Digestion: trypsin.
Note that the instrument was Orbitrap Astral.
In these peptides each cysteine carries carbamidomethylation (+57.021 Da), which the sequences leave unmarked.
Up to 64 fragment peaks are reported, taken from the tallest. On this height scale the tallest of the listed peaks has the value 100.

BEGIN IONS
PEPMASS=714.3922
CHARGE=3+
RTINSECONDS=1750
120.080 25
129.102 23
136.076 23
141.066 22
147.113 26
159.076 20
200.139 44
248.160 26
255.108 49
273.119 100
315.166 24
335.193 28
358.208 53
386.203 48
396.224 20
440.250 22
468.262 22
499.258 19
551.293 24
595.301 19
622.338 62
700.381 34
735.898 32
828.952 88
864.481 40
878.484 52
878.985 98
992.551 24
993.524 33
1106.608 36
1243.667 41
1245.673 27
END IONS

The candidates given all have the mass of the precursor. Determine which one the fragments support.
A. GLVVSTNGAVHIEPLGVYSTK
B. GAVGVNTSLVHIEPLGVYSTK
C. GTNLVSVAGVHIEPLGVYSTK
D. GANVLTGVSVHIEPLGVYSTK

Selected: C, GTNLVSVAGVHIEPLGVYSTK.

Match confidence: 0.99
Marked peaks: {"y1-H2O": 129.102, "Imm-Y": 136.076, "b2-H2O": 141.066, "y1": 147.113, "b2": 159.076, "y2": 248.160, "b3-H2O": 255.108, "b3": 273.119, "internal SVAG": 315.166, "y3": 335.193, "a4": 358.208, "b4": 386.203, "y11++": 622.338, "y13++": 700.381, "y14++": 735.898, "y16++": 828.952, "y8": 864.481, "y17++": 878.484, "y17++ M+1": 878.985, "y9": 993.524, "y10": 1106.608, "y11": 1243.667}